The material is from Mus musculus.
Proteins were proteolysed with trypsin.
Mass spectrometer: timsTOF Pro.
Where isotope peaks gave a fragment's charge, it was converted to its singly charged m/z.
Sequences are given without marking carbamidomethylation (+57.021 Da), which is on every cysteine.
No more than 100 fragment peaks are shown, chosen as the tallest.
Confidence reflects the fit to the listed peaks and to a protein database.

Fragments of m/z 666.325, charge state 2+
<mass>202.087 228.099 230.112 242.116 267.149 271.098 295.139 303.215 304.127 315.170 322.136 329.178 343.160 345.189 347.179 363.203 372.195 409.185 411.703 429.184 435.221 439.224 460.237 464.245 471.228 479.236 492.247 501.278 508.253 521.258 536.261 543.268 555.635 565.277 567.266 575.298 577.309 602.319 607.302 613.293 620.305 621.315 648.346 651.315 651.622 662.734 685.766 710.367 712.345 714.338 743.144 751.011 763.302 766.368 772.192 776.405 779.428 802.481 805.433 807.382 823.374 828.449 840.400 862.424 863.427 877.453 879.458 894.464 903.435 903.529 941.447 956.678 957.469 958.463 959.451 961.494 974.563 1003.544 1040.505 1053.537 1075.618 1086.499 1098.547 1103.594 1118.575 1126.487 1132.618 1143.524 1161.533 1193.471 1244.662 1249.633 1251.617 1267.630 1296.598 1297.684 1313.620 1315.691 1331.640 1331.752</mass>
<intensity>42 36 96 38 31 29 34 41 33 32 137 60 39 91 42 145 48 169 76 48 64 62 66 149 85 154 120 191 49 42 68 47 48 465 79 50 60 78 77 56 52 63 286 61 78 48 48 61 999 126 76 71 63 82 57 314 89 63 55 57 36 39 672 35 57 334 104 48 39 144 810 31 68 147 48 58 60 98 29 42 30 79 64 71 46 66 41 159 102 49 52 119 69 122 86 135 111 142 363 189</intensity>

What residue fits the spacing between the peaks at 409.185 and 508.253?
The separation is 99.068, consistent with valine (V) at residue mass 99.068.

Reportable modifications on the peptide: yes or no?
Yes, list oxidation on M11.

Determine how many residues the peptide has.
A total of 12 residues.

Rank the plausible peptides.
GLGYTQFGVSM(ox)R - confident

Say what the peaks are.
| m/z | ion |
|---|---|
| 712.345 | y6 |
| 941.447 | y8 |
| 840.400 | y7 |
| 565.277 | y5 |
| 1331.640 | precursor |
| 877.453 | y8-CH4SO |
| 776.405 | y7-CH4SO |
| 648.346 | y6-CH4SO |
| 501.278 | y5-CH4SO |
| 409.185 | y3 |
| 1143.524 | y10-H2O |
| 322.136 | internal GYT |
| 492.247 | b5 |
| 1161.533 | y10 |
| 345.189 | y3-CH4SO |
| 471.228 | y8++ |
| 1086.499 | y9-H2O |
| 411.703 | y7-H2O++ |
| 435.221 | internal LGYT |
| 620.305 | b6 |
| 508.253 | y4 |
| 823.374 | y7-NH3 |
| 304.127 | internal GYT-H2O |

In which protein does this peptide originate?
DNA-directed RNA polymerase I subunit RPA2 (Polr1b, P70700), residues 202 to 213.